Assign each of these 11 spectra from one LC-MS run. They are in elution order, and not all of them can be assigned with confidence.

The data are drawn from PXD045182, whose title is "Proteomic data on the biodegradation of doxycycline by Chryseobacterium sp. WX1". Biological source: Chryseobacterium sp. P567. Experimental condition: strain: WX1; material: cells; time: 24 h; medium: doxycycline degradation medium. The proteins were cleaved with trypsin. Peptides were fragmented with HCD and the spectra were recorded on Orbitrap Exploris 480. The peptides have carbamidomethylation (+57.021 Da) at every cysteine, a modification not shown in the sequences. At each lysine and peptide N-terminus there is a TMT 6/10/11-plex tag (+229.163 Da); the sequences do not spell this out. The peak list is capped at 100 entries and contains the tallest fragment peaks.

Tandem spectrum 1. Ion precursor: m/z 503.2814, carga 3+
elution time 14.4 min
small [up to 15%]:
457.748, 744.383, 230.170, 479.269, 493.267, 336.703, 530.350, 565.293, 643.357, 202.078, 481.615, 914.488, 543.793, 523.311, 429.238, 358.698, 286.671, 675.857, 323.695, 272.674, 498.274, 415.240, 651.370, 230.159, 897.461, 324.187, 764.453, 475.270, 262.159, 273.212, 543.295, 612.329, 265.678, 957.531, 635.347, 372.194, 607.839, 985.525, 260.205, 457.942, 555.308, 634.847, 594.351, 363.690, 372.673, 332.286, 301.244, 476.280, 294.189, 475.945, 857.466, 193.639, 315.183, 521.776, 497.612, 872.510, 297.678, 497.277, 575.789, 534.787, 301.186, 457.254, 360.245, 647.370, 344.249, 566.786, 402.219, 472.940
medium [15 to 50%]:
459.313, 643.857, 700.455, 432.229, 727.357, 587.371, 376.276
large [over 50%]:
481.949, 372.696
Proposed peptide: RGEGDLGAM(ox)K (99%)
Chemical formula: C57[13C]8H112N16[15N]2O20S; Mass error: -0.4 ppm; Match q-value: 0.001; Source protein: Threonine--tRNA ligase (thrS, A0A411DN11)
Peaks accounted for: 193.64 (b1++) | 230.16 (y2-CH4SO++) | 230.17 (intact tag) | 262.16 (y2++) | 265.68 (y3-CH4SO++) | 286.67 (b3++) | 297.68 (y3++) | 315.18 (b4++) | 363.69 (b5-H2O++) | 372.70 (b5++) | 376.28 (y1) | 429.24 (b6++) | 457.75 (b7++) | 459.31 (y2-CH4SO) | 481.95 (precursor-CH4SO+++) | 493.27 (b8++) | 497.28 (precursor-H2O+++) | 497.61 (precursor-H2O+++ 13C) | 523.31 (y2) | 530.35 (y3-CH4SO) | 555.31 (b3-NH3) | 566.79 (b9++) | 587.37 (y4-CH4SO) | 594.35 (y3) | 612.33 (b4-NH3) | 651.37 (y4) | 700.46 (y5-CH4SO) | 727.36 (b5-NH3) | 744.38 (b5) | 764.45 (y5) | 857.47 (b6) | 872.51 (y7-CH4SO) | 897.46 (b7-NH3) | 914.49 (b7) | 957.53 (a8) | 985.53 (b8)

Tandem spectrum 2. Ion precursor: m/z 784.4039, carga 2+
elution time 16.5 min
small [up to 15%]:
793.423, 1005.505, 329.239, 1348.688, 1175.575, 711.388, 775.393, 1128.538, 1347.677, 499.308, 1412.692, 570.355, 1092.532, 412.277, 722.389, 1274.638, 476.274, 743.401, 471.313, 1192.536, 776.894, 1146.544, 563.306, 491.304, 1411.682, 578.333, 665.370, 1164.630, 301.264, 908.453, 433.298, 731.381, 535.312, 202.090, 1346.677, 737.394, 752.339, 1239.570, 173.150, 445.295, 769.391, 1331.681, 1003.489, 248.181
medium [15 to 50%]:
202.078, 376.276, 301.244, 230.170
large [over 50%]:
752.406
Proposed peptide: VM(ox)SPDAGSSDK (99%)
Chemical formula: C59[13C]8H112N14[15N]2O24S; Mass error: -2.1 ppm; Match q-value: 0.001
Peaks accounted for: 230.17 (intact tag) | 301.24 (a1) | 329.24 (b1) | 376.28 (y1) | 412.28 (b2-CH4SO) | 476.27 (b2) | 491.30 (y2) | 499.31 (b3-CH4SO) | 535.31 (a3) | 563.31 (b3) | 578.33 (y3) | 665.37 (y4) | 711.39 (b5-CH4SO) | 722.39 (y5) | 752.41 (precursor-CH4SO++) | 775.39 (b5) | 793.42 (y6) | 908.45 (y7) | 1005.51 (y8) | 1092.53 (y9) | 1128.54 (b10-CH4SO) | 1175.58 (y10-CH4SO) | 1192.54 (b10) | 1239.57 (y10)

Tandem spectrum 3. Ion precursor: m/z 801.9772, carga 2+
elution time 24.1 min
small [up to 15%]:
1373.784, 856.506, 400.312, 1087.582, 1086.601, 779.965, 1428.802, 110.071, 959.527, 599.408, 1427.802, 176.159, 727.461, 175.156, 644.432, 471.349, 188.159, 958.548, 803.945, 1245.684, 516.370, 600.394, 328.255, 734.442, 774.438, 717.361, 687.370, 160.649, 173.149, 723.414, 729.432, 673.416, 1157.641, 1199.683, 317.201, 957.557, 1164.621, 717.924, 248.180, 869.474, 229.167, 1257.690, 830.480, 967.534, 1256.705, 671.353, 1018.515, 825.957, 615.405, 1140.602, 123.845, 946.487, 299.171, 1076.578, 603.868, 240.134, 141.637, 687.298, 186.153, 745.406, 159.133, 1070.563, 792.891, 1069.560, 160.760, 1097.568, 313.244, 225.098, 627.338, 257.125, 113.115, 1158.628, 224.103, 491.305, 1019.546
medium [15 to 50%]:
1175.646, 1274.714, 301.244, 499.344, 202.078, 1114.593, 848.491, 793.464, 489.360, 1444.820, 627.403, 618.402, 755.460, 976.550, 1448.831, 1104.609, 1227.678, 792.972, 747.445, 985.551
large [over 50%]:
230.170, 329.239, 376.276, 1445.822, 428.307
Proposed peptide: VVAQQTEEIK (99%)
Chemical formula: C65[13C]8H125N15[15N]2O22; Mass error: +0.3 ppm; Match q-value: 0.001; Source protein: S-adenosylmethionine synthase (metK, A0A411DNV9)
Peaks accounted for: 230.17 (intact tag) | 257.13 (int. QQ) | 299.17 (int. VAQ) | 301.24 (a1) | 329.24 (b1) | 376.28 (y1) | 400.31 (a2) | 428.31 (b2) | 471.35 (a3) | 489.36 (y2) | 499.34 (b3) | 599.41 (a4) | 600.39 (y3-H2O) | 618.40 (y3) | 627.40 (b4) | 727.46 (a5) | 729.43 (y4-H2O) | 747.45 (y4) | 755.46 (b5) | 792.97 (precursor-H2O++) | 793.46 (precursor-NH3++) | 830.48 (y5-H2O) | 848.49 (y5) | 856.51 (b6) | 957.56 (a7) | 958.55 (y6-H2O) | 959.53 (y6-NH3) | 967.53 (b7-H2O) | 976.55 (y6) | 985.55 (b7) | 1086.60 (y7-H2O) | 1087.58 (y7-NH3) | 1097.57 (b8-NH3) | 1104.61 (y7) | 1114.59 (b8) | 1157.64 (y8-H2O) | 1158.63 (y8-NH3) | 1175.65 (y8) | 1199.68 (a9) | 1227.68 (b9) | 1256.71 (y9-H2O) | 1257.69 (y9-NH3) | 1274.71 (y9)

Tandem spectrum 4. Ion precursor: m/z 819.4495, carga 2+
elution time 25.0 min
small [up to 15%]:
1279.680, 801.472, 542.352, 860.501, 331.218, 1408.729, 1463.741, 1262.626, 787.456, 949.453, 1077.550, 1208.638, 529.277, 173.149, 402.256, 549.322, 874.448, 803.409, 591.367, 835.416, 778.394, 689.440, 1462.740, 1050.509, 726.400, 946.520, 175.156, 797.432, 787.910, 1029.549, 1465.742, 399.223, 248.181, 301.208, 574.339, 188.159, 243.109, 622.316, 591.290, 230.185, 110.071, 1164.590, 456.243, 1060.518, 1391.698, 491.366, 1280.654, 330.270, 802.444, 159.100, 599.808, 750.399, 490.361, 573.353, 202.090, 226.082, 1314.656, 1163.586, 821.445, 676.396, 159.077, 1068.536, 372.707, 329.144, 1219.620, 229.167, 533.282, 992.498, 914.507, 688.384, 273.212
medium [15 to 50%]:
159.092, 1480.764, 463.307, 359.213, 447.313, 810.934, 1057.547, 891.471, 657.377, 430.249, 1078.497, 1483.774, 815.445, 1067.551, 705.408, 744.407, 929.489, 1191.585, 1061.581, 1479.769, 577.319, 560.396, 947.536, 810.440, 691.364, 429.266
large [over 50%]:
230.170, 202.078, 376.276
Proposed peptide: EAFNSGNEIAK (99%)
Chemical formula: C66[13C]8H118N16[15N]2O23; Mass error: +1.1 ppm; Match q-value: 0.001; Source protein: Bifunctional aconitate hydratase 2/2-methylisocitrate dehydratase (EU348_13130, A0A411DP37)
Peaks accounted for: 230.17 (intact tag) | 331.22 (a1) | 359.21 (b1) | 376.28 (y1) | 402.26 (a2) | 430.25 (b2) | 447.31 (y2) | 549.32 (a3) | 560.40 (y3) | 577.32 (b3) | 689.44 (y4) | 691.36 (b4) | 750.40 (a5) | 778.39 (b5) | 810.44 (precursor-H2O++) | 810.93 (precursor-NH3++) | 835.42 (b6) | 860.50 (y6) | 947.54 (y7) | 949.45 (b7) | 1050.51 (a8) | 1061.58 (y8) | 1078.50 (b8) | 1163.59 (a9) | 1164.59 (a9 13C) | 1191.59 (b9) | 1208.64 (y9) | 1262.63 (b10) | 1279.68 (y10)

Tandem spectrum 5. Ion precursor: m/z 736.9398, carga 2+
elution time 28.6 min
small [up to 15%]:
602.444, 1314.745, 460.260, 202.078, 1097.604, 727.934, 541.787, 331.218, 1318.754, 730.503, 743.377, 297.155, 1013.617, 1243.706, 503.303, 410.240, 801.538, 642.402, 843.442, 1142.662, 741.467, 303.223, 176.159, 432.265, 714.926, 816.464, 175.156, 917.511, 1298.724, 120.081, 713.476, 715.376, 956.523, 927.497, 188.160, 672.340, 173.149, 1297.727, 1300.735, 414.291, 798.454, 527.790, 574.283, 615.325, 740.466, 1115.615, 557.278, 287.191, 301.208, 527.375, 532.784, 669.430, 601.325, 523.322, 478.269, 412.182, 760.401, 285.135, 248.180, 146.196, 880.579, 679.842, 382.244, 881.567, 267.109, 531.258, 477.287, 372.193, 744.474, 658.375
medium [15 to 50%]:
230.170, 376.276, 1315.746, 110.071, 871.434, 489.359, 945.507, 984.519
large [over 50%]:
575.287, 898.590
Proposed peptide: TEDPAQIIK (99%)
Chemical formula: C60[13C]8H115N13[15N]2O20; Mass error: -0.1 ppm; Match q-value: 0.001; Source protein: UDP-N-acetylmuramoyl-L-alanyl-D-glutamate--2,6-diaminopimelate ligase (murE, A0AAD0YXU3)
Peaks accounted for: 230.17 (intact tag) | 297.16 (int. PAQ) | 303.22 (a1) | 331.22 (b1) | 376.28 (y1) | 410.24 (int. PAQI) | 412.18 (int. DPAQ) | 432.27 (a2) | 460.26 (b2) | 489.36 (y2) | 523.32 (int. PAQII) | 557.28 (b3-H2O) | 575.29 (b3) | 602.44 (y3) | 672.34 (b4) | 713.48 (y4-NH3) | 727.93 (precursor-H2O++) | 730.50 (y4) | 743.38 (b5) | 801.54 (y5) | 843.44 (a6) | 871.43 (b6) | 881.57 (y6-NH3) | 898.59 (y6) | 956.52 (a7) | 984.52 (b7) | 1013.62 (y7) | 1097.60 (b8) | 1142.66 (y8)

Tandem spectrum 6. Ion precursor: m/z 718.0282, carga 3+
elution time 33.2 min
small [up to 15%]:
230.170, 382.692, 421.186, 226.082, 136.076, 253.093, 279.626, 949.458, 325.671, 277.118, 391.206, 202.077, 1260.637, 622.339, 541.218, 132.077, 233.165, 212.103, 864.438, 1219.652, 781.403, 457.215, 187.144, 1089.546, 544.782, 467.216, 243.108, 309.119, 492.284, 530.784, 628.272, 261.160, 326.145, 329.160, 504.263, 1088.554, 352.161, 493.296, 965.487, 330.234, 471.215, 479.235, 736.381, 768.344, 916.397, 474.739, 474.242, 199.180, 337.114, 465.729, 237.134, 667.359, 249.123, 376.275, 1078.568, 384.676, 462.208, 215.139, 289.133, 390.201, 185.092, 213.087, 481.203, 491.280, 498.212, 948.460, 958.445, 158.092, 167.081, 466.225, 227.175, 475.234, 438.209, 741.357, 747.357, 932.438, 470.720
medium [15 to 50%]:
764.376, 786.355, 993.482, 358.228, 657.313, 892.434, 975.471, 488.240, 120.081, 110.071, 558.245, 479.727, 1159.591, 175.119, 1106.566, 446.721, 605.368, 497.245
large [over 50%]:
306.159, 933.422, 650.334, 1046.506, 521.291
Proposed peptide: QYENQTLIFEVHDMR (50%); QYENQTLLFEVHDMR (50%)
Peaks accounted for, taking the likeliest candidate: 110.07 (imm H) | 120.08 (imm F) | 136.08 (imm Y) | 158.09 (y1-NH3) | 175.12 (y1) | 187.14 (int. TL-CO) | 199.18 (int. LI-CO) | 215.14 (int. TL) | 227.18 (int. LI) | 230.17 (intact tag) | 233.17 (int. IF-CO) | 237.13 (int. VH) | 243.11 (int. NQ) | 249.12 (int. FE-CO) | 253.09 (int. HD) | 261.16 (int. IF) | 277.12 (int. FE) | 279.63 (y4++) | 289.13 (y2-NH3) | 306.16 (y2) | 329.16 (y5++) | 330.23 (a1) | 352.16 (int. VHD) | 358.23 (b1) | 384.68 (y6-H2O++) | 390.20 (int. IFE) | 421.19 (y3) | 467.22 (y7++) | 481.20 (int. EVHD) | 493.30 (a2) | 504.26 (b2-NH3) | 521.29 (b2) | 541.22 (y4-NH3) | 558.25 (y4) | 622.34 (a3) | 650.33 (b3) | 657.31 (y5) | 736.38 (a4) | 747.36 (b4-NH3) | 764.38 (b4) | 768.34 (y6-H2O) | 786.36 (y6) | 864.44 (a5) | 892.43 (b5) | 916.40 (y7-NH3) | 933.42 (y7) | 965.49 (a6) | 975.47 (b6-H2O) | 993.48 (b6) | 1046.51 (y8) | 1078.57 (a7) | 1088.55 (b7-H2O) | 1089.55 (b7-NH3) | 1106.57 (b7) | 1159.59 (y9) | 1219.65 (b8) | 1260.64 (y10)

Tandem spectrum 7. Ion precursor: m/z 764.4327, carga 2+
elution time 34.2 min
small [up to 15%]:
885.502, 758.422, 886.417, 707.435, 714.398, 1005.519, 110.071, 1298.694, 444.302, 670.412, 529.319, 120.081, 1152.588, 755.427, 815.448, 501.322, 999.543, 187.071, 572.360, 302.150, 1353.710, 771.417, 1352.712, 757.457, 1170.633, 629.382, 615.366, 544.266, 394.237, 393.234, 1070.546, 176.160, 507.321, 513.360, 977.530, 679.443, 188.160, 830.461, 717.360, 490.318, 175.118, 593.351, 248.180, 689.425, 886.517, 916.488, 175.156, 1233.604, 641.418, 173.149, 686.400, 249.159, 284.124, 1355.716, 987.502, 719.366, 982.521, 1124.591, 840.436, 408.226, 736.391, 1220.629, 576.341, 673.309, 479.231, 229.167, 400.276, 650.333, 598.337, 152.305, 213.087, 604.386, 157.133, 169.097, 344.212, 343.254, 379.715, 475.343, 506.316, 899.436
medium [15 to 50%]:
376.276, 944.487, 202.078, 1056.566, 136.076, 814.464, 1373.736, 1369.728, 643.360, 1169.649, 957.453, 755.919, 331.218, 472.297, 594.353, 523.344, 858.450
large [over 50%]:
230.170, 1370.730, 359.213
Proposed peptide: EIGNAGSFFK (99%)
Chemical formula: C65[13C]8H112N14[15N]2O19; Mass error: +0.6 ppm; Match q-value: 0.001; Source protein: UDP-N-acetylenolpyruvoylglucosamine reductase (murB, A0A411DK65)
Peaks accounted for: 120.08 (imm F) | 230.17 (intact tag) | 331.22 (a1) | 359.21 (b1) | 376.28 (y1) | 444.30 (a2) | 472.30 (b2) | 501.32 (a3) | 506.32 (y2-NH3) | 523.34 (y2) | 529.32 (b3) | 615.37 (a4) | 643.36 (b4) | 670.41 (y3) | 686.40 (a5) | 714.40 (b5) | 755.43 (precursor-H2O++) | 755.92 (precursor-NH3++) | 771.42 (b6) | 814.46 (y5) | 830.46 (a7) | 840.44 (b7-H2O) | 858.45 (b7) | 885.50 (y6) | 977.53 (a8) | 982.52 (y7-NH3) | 987.50 (b8-H2O) | 999.54 (y7) | 1005.52 (b8) | 1056.57 (y8) | 1124.59 (a9) | 1152.59 (b9) | 1169.65 (y9)

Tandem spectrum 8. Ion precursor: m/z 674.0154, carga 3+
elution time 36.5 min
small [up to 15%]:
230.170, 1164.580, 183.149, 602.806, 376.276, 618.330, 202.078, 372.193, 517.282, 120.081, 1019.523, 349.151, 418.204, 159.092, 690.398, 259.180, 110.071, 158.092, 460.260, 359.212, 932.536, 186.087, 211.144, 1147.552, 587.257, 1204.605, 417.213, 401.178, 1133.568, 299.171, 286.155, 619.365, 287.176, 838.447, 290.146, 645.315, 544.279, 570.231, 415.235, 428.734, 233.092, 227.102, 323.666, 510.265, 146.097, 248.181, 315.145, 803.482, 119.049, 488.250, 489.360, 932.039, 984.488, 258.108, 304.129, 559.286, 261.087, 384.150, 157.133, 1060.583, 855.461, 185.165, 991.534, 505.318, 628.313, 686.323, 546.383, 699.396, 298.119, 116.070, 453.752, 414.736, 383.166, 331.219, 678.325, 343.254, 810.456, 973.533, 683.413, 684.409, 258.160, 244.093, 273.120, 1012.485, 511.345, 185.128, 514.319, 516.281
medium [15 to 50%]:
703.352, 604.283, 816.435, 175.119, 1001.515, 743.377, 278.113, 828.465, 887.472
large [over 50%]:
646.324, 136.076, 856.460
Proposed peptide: ETGEPIYNAIVWQDR (99%)
Chemical formula: C88[13C]4H139N22[15N]O28; Mass error: -1.0 ppm; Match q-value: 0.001; Source protein: Glycerol kinase (glpK, A0AAD0YYI9)
Peaks accounted for: 136.08 (imm Y) | 157.13 (int. AI-CO) | 158.09 (y1-NH3) | 159.09 (imm W) | 175.12 (y1) | 183.15 (int. PI-CO) | 185.13 (int. AI) | 186.09 (int. NA) | 211.14 (int. PI) | 227.10 (int. EP) | 230.17 (intact tag) | 244.09 (int. QD) | 258.16 (int. VW-CO) | 273.12 (y2-NH3) | 278.11 (int. YN) | 286.16 (int. VW) | 290.15 (y2) | 299.17 (int. NAI) | 315.15 (int. WQ) | 331.22 (a1) | 349.15 (int. YNA) | 359.21 (b1) | 401.18 (y3-NH3) | 418.20 (y3) | 460.26 (b2) | 488.25 (int. PIYN) | 517.28 (b3) | 559.29 (int. PIYNA) | 587.26 (y4-NH3) | 604.28 (y4) | 618.33 (a4) | 628.31 (b4-H2O) | 646.32 (b4) | 686.32 (y5-NH3) | 703.35 (y5) | 743.38 (b5) | 816.44 (y6) | 828.47 (a6) | 838.45 (b6-H2O) | 856.46 (b6) | 887.47 (y7) | 984.49 (y8-NH3) | 991.53 (a7) | 1001.52 (y8) | 1019.52 (b7) | 1133.57 (b8) | 1147.55 (y9-NH3) | 1164.58 (y9) | 1204.61 (b9)

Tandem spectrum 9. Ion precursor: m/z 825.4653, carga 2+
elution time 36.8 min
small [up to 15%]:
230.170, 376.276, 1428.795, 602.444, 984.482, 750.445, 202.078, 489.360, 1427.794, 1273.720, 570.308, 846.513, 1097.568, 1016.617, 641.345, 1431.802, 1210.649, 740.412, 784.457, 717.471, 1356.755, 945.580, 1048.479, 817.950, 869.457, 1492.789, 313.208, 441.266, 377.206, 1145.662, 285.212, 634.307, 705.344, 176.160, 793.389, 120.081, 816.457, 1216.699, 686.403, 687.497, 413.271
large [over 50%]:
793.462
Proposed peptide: M(ox)GAEAVEDLLK (99%)
Chemical formula: C66[13C]8H126N14[15N]2O23S; Mass error: +3.0 ppm; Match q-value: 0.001; Source protein: DNA-directed RNA polymerase subunit beta' (rpoC, A0A1Z3W9B4)
Peaks accounted for: 230.17 (intact tag) | 376.28 (y1) | 377.21 (b1) | 441.27 (b3-CH4SO) | 489.36 (y2) | 570.31 (b4-CH4SO) | 602.44 (y3) | 634.31 (b4) | 641.35 (b5-CH4SO) | 705.34 (b5) | 717.47 (y4) | 740.41 (b6-CH4SO) | 793.46 (precursor-CH4SO++) | 816.46 (precursor-H2O++) | 846.51 (y5) | 869.46 (b7-CH4SO) | 945.58 (y6) | 984.48 (b8-CH4SO) | 1016.62 (y7) | 1048.48 (b8) | 1097.57 (b9-CH4SO) | 1145.66 (y8) | 1210.65 (b10-CH4SO) | 1216.70 (y9) | 1273.72 (y10)

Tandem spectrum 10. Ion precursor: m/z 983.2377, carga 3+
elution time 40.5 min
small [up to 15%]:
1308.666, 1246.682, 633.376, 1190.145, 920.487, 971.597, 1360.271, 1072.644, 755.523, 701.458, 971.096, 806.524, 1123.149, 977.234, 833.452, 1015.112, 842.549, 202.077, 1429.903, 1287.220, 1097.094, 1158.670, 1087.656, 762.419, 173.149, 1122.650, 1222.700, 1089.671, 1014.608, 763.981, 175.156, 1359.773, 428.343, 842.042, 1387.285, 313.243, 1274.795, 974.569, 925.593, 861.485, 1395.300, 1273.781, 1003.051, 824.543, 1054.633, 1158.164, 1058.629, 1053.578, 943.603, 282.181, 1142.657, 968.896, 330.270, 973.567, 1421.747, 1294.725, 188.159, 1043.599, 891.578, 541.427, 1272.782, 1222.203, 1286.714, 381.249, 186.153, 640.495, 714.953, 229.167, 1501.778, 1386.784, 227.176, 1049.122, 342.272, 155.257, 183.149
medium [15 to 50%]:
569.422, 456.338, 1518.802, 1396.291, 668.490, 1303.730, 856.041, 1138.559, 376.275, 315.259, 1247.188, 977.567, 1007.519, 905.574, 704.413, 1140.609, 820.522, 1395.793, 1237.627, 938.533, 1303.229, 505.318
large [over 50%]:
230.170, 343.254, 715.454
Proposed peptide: IILVSSTEKPLAVMSSEAQEK (99%)
Chemical formula: C122[13C]12H230N27[15N]3O40S; Mass error: -0.2 ppm; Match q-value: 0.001; Source protein: NADH:ubiquinone reductase (non-electrogenic) (EU348_06520, A0A411DKG1)
Peaks accounted for: 227.18 (int. IL) | 230.17 (intact tag) | 282.18 (int. PLA) | 315.26 (a1) | 343.25 (b1) | 376.28 (y1) | 381.25 (int. PLAV) | 428.34 (a2) | 456.34 (b2) | 505.32 (y2) | 541.43 (a3) | 569.42 (b3) | 633.38 (y3) | 640.50 (a4) | 668.49 (b4) | 704.41 (y4) | 715.45 (b9++) | 755.52 (b5) | 763.98 (b10++) | 820.52 (b11++) | 824.54 (b6-H2O) | 833.45 (y5) | 842.55 (b6) | 856.04 (b12++) | 905.57 (b13++) | 920.49 (y6) | 925.59 (b7-H2O) | 938.53 (y13++) | 943.60 (b7) | 971.10 (b14++) | 971.60 (b14++ 13C) | 977.23 (precursor-H2O+++) | 977.57 (precursor-NH3+++) | 1003.05 (y14++) | 1007.52 (y7) | 1014.61 (b15++) | 1015.11 (b15++ 13C) | 1049.12 (b16-H2O++) | 1053.58 (y15++) | 1054.63 (b8-H2O) | 1072.64 (b8) | 1097.09 (y16++) | 1122.65 (b17++) | 1123.15 (b17++ 13C) | 1138.56 (y8) | 1140.61 (y17++) | 1158.16 (b18++) | 1158.67 (b18++ 13C) | 1190.15 (y18++) | 1222.20 (b19++) | 1222.70 (b19++ 13C) | 1237.63 (y9) | 1246.68 (y19++) | 1247.19 (y19++ 13C) | 1286.71 (b20++) | 1287.22 (b20++ 13C) | 1294.73 (y20-NH3++) | 1303.23 (y20++) | 1303.73 (y20++ 13C) | 1308.67 (y10) | 1421.75 (y11) | 1429.90 (b9) | 1501.78 (y12-NH3) | 1518.80 (y12)

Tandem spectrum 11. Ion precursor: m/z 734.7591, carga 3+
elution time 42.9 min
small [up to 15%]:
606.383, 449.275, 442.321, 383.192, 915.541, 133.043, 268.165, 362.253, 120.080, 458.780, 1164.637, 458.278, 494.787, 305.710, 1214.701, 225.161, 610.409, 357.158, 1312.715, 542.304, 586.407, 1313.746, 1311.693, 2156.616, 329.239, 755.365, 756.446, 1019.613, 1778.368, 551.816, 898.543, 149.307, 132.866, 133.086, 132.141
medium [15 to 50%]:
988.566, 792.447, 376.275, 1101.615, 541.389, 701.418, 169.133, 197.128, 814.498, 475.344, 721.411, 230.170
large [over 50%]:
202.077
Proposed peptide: VIVCITEGIPVADMVK (99%)
Chemical formula: C93[13C]8H174N20[15N]2O27S2; Mass error: -0.7 ppm; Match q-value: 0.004
Peaks accounted for: 133.04 (imm C(cam)) | 169.13 (int. PV-CO) | 197.13 (int. PV) | 230.17 (intact tag) | 268.17 (int. GIP) | 329.24 (b1) | 376.28 (y1) | 383.19 (int. PVAD) | 442.32 (b2) | 475.34 (y2) | 494.79 (y7++) | 541.39 (b3) | 606.38 (y3) | 701.42 (b4) | 721.41 (y4) | 792.45 (y5) | 814.50 (b5) | 988.57 (y7) | 1101.62 (b8) | 1214.70 (b9)